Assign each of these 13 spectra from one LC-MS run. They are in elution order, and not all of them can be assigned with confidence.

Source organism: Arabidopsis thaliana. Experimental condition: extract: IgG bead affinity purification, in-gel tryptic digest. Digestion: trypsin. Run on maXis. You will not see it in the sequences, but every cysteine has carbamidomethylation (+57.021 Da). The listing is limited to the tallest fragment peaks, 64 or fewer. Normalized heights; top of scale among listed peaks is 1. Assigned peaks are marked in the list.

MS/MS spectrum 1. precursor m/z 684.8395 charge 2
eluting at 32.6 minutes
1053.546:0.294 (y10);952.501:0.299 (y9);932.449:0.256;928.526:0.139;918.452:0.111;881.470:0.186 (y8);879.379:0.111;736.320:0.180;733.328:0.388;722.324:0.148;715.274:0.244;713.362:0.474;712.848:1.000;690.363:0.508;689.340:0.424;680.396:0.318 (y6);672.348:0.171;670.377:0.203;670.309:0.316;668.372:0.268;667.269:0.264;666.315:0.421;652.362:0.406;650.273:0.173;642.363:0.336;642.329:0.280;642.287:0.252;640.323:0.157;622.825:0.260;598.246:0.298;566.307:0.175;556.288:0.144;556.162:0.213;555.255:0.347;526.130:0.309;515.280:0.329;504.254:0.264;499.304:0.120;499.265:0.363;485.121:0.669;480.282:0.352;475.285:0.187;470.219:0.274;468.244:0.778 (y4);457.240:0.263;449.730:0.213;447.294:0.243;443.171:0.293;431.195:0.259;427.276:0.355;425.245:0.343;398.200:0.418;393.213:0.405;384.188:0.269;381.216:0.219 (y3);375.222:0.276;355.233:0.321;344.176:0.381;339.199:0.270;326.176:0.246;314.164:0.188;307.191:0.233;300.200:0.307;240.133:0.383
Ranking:
1) NNSTASNLVSFSK, fairly high, 90%
Formula: C57H93N17O22
Residues the ladder does not order: N1-S3, S6-N7, L8-V9, F11-K13

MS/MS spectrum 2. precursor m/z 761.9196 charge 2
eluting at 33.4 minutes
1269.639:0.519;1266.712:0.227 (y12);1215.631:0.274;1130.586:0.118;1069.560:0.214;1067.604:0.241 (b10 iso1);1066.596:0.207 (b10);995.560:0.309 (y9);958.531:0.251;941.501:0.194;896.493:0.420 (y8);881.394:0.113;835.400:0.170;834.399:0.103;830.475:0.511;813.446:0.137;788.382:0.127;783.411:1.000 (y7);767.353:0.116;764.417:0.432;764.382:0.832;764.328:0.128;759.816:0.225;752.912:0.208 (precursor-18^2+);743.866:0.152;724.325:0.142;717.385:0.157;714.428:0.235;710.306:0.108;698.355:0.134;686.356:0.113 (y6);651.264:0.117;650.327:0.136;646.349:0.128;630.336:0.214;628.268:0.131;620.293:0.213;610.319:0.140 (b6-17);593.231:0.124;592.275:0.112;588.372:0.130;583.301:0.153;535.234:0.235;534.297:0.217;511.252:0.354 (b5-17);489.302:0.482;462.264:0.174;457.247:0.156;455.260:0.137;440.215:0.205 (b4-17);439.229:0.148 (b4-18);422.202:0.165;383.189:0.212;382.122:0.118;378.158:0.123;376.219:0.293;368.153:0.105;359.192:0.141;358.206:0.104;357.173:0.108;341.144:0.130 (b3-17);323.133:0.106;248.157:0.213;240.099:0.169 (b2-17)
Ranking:
1) QQTVAVLPQTPGQR, high, 99%
Formula: C65H111N21O21
Residues the ladder does not order: T3-A5, Q9-T10, P11-R14

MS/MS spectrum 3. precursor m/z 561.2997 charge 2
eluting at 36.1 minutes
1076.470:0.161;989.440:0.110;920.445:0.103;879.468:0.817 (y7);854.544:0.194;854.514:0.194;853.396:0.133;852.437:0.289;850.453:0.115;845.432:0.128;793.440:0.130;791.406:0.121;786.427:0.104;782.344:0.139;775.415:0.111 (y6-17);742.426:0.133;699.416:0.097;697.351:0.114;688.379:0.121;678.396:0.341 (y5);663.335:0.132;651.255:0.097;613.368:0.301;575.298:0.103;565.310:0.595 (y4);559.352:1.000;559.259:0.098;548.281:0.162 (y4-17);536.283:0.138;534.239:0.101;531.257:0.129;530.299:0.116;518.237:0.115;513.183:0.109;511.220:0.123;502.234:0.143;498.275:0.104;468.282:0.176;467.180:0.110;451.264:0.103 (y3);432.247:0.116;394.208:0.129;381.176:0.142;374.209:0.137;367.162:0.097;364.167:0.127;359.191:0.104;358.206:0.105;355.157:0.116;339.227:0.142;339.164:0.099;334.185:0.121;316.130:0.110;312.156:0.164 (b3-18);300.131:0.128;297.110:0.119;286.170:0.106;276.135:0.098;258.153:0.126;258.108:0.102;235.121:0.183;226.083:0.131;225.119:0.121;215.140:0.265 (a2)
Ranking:
1) ELSNINYLR, high, 99%
Formula: C49H80N14O16
Residues the ladder does not order: E1-L2, S3-N4, Y7-R9

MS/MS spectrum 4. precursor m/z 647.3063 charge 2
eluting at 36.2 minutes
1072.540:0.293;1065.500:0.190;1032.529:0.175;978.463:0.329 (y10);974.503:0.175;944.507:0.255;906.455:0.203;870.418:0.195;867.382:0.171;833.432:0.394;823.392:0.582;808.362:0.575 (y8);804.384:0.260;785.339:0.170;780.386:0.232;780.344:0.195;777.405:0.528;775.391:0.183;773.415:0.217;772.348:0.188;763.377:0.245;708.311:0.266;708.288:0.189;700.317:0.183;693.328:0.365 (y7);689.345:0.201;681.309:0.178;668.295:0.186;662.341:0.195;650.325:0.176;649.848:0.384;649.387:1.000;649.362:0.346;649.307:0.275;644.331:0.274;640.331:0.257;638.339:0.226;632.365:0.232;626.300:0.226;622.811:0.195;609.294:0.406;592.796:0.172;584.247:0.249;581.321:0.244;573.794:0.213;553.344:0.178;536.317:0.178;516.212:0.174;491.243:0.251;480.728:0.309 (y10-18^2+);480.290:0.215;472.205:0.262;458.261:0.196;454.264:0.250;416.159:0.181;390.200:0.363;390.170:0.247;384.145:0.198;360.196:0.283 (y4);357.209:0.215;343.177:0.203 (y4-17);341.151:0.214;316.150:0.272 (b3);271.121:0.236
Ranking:
1) VSEGLDFADGAGR, fairly high, 90%
Formula: C54H84N16O21
Residues the ladder does not order: V1-E3, G4-L5, F7-D9, G10-R13

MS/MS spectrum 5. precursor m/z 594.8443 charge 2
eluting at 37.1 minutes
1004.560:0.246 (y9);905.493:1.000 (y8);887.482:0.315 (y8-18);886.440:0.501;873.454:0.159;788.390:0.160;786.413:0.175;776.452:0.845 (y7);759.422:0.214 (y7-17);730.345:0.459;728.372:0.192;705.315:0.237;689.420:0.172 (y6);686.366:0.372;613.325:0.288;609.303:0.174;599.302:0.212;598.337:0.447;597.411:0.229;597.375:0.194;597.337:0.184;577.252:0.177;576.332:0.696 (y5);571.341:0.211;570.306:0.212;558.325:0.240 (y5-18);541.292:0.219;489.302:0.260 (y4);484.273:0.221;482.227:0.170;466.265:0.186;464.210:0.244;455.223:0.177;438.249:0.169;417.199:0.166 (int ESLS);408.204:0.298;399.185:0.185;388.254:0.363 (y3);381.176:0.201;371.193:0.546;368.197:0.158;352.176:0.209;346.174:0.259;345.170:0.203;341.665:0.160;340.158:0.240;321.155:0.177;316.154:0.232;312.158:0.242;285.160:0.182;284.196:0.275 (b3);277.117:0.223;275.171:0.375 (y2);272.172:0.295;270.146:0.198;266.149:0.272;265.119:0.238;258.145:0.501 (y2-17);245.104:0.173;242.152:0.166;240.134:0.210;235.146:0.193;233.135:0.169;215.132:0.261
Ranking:
1) ALVESLSTIQK, high, 99%
Formula: C52H93N13O18
Residues the ladder does not order: A1-L2, Q10-K11

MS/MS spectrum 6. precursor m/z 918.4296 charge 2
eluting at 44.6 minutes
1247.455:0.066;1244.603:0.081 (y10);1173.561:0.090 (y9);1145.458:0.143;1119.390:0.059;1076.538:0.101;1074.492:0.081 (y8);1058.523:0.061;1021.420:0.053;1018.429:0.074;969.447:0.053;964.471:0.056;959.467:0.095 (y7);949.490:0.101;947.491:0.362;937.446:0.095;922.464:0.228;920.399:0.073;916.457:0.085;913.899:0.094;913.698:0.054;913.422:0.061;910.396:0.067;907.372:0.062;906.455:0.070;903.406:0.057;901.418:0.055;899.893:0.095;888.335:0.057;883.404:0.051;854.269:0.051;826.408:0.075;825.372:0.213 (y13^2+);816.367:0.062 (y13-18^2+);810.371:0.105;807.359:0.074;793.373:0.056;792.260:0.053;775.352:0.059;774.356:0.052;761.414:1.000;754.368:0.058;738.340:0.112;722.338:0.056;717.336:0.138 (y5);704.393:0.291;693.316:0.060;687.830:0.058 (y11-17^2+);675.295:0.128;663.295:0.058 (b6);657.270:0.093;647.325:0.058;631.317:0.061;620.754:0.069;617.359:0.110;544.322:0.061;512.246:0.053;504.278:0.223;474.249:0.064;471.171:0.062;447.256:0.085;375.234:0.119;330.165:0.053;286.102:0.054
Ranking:
1) SVEEFAVDLEHNQYR, fairly high, 90%
Formula: C80H118N22O28
Residues the ladder does not order: S1-V2, E3-F5, L9-E10, H11-R15

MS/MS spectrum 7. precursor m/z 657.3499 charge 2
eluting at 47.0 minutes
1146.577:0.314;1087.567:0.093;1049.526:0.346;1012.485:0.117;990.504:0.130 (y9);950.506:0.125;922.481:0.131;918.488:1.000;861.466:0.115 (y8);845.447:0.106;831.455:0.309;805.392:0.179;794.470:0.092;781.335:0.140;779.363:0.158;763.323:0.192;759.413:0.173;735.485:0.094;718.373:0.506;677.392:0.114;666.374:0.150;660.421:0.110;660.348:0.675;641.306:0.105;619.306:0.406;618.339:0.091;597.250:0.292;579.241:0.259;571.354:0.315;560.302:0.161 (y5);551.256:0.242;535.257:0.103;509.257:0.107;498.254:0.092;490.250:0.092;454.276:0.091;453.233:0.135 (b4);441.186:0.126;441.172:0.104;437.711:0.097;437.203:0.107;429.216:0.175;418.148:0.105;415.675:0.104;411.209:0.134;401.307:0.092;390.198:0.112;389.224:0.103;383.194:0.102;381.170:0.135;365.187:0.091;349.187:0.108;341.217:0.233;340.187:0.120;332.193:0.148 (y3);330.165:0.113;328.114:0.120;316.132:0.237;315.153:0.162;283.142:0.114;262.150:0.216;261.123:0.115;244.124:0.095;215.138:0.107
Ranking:
1) [Gln->pyro-Glu]-QLVETTVEVANK, fairly high, 90%
Formula: C57H96N14O21
Residues the ladder does not order: Q1-V3, T5-V7, E8-V9, A10-K12

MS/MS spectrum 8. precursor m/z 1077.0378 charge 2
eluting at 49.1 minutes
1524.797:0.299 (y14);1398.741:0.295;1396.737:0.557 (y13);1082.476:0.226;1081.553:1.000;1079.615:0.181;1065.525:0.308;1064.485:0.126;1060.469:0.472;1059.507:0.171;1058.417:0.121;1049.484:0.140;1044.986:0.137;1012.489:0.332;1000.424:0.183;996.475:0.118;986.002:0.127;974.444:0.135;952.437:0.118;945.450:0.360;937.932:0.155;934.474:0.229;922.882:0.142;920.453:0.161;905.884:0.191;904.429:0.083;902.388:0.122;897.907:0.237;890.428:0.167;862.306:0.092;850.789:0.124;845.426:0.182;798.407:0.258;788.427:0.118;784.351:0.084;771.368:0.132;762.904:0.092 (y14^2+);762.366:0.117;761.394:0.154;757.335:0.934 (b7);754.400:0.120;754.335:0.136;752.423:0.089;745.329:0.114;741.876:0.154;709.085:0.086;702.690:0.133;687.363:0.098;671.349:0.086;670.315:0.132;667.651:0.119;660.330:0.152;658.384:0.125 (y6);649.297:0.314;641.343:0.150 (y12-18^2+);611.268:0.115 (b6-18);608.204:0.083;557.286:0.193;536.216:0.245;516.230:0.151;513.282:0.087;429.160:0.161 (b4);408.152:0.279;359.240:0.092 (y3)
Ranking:
1) SPEDSIQPPLNSTEEGLAIR, fairly high, 90%
Formula: C91H149N25O35
Residues the ladder does not order: S1-D4, S5-I6, P8-E14, E15-L17, A18-R20

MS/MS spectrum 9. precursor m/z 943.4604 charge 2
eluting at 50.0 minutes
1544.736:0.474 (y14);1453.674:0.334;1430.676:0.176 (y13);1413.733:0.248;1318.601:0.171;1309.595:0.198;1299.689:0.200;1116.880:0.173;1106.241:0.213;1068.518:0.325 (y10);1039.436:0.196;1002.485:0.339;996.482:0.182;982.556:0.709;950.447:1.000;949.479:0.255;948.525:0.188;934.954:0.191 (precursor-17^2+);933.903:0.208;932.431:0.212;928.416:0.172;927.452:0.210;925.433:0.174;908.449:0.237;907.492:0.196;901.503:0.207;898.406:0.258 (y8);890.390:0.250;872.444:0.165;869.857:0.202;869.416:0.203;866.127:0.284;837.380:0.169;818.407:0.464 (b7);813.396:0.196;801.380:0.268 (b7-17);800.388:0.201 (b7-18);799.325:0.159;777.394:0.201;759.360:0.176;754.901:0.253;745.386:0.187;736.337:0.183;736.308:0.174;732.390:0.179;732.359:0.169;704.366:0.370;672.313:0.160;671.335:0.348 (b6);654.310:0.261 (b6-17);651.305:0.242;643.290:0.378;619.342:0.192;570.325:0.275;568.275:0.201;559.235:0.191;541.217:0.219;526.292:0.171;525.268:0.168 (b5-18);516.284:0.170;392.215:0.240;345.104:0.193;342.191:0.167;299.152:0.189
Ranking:
1) EVLNSQFGLEDSYIGSK, fairly high, 90%
Formula: C83H128N20O30
Residues the ladder does not order: E1-L3, S5-Q6, G8-L9, E10-K17

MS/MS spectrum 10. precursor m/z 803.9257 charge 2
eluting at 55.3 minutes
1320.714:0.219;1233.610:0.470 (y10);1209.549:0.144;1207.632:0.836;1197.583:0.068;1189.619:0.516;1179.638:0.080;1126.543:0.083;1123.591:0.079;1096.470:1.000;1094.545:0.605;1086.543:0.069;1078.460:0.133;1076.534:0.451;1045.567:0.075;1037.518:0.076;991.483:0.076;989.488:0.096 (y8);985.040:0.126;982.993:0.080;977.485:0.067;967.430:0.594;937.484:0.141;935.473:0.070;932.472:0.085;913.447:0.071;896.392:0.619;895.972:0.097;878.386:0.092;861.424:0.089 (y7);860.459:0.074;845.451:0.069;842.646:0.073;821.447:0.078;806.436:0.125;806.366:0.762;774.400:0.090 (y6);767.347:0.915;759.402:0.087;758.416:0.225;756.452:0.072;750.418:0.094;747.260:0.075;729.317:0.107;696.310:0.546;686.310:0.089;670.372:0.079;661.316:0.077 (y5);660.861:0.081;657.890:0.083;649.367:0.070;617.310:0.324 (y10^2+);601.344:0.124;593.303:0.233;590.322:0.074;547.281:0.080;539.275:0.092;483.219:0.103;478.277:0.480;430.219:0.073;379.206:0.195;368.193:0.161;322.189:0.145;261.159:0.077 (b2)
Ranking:
1) FLIPFQSIQEQEK, fairly high, 90%
Formula: C75H115N17O22
Source protein: DNA-directed RNA polymerase subunit beta'' (rpoC2, P56764)
Protein's organism: Arabidopsis thaliana
Residues the ladder does not order: F1-L2, P4-F5, Q9-K13

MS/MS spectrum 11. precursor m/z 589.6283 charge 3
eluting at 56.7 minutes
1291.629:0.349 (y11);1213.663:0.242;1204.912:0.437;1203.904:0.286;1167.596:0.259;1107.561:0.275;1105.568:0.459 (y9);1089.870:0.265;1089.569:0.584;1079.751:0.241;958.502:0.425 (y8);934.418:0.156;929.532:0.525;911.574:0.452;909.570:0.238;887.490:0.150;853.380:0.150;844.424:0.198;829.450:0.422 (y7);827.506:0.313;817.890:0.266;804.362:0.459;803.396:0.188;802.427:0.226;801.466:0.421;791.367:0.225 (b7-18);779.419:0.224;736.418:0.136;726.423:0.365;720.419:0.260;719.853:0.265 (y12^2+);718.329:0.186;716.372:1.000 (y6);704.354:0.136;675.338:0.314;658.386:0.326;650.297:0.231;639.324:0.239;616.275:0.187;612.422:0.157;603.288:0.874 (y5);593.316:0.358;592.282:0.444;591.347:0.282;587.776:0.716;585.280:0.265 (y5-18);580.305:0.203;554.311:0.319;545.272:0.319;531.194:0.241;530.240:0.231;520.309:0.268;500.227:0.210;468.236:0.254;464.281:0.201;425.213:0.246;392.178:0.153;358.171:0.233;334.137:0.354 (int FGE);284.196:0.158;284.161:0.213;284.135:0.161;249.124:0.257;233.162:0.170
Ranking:
1) LQSFGEFEILHFGDK, high, 99%
Formula: C83H119N19O24
Residues the ladder does not order: L1-S3, G5-E6, H11-K15

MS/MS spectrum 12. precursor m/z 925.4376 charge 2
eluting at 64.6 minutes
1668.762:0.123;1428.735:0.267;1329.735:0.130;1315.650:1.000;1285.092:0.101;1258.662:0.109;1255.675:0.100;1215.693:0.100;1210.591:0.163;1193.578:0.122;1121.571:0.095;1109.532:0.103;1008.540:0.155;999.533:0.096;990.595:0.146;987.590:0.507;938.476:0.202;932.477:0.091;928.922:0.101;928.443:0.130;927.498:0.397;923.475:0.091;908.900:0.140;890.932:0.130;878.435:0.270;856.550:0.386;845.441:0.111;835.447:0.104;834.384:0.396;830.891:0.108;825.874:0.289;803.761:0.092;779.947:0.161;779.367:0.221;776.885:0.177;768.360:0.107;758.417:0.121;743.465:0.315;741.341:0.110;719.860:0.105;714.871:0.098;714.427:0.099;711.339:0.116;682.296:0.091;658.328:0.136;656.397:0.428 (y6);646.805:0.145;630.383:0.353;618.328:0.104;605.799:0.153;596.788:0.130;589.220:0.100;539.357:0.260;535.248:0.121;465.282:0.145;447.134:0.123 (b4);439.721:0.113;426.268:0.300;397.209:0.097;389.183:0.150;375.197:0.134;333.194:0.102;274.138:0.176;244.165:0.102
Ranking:
1) DTDDFDSGDIIPIIADK, low, 60%

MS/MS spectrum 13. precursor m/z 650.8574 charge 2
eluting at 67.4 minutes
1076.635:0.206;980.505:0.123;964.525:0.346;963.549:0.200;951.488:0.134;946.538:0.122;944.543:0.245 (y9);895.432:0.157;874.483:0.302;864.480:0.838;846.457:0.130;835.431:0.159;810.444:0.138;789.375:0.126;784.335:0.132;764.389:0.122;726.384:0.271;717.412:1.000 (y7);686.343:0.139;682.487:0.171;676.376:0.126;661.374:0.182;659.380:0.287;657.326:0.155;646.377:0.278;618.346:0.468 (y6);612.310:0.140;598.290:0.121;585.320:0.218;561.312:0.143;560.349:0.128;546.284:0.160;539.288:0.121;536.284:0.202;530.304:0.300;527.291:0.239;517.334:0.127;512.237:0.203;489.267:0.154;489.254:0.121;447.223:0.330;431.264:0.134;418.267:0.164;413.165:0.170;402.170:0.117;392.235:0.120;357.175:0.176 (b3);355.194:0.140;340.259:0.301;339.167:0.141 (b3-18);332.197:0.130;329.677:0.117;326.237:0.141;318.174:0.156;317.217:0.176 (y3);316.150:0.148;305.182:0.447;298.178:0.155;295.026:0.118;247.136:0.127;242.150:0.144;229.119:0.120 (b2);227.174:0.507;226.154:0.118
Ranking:
1) DLQNLVSDVLGK, fairly high, 90%
Formula: C56H97N15O20
Residues the ladder does not order: D1-L2, N4-L5, S7-V9, L10-K12